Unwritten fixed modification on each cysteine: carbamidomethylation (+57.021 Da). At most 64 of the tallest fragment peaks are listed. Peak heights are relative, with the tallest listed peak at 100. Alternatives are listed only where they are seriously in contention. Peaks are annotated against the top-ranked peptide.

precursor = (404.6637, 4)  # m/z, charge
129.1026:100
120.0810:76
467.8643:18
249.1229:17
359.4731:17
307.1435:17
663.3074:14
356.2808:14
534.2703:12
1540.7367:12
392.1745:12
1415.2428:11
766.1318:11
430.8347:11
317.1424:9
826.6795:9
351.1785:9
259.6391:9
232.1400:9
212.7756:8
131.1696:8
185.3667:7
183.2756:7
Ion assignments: none
Matches: unidentified
Measured neutral mass: 1614.626 Da

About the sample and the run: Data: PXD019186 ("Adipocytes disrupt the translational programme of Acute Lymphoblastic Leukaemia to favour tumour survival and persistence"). The sample was prepared from Homo sapiens. Experimental condition: strain: Nalm-6; material: leukaemia cells isolated from co-culture; health: acute lymphoblastic leukaemia; medium: RPMI 1640 with 10% FBS; extract: phosphopeptides (TiO2 enrichment). The sample was digested using trypsin. MS/MS acquired on Q Exactive.